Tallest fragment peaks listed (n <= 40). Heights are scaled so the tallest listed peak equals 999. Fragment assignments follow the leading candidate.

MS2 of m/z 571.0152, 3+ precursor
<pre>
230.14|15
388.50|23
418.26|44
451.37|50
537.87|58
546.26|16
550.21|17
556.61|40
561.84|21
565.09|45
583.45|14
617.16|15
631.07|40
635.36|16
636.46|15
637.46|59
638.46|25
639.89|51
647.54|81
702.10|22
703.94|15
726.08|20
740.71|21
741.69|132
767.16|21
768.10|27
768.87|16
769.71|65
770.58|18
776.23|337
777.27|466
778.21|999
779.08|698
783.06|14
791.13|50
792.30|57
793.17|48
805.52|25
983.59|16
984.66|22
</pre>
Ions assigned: 418.26 (b1); 451.37 (y1); 537.87 (b7²⁺); 565.09 (precursor-H2O³⁺); 631.07 (b9²⁺); 637.46 (y3); 647.54 (y9²⁺); 805.52 (b5)
Proposed peptide: [TMTpro]-IQSTALRGEK[TMTpro] (prob. 99%)
Mods: a TMTpro tag on the N-terminus and a TMTpro tag on K10
Formula: C62[13C]14H133N17[15N]4O22
Calculated mass: 1710.0285 Da
Species: Homo sapiens
Precursor neutral mass: 1710.024 Da

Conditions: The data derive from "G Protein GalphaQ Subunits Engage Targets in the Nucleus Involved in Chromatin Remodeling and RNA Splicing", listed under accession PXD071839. Material from Homo sapiens was analysed. Experimental condition: strain: HEK293A; material: cells; extract: streptavidin pulldown of biotinylated proteins; multiplexed conditions: Galphaq(Q209L)-TurboID, Galphaq(wild type)-TurboID, TurboID-CaaX control. The sample was digested using trypsin. Which instrument and fragmentation? Orbitrap Fusion and CID. The fragment scans are low resolution (about ±0.5 m/z).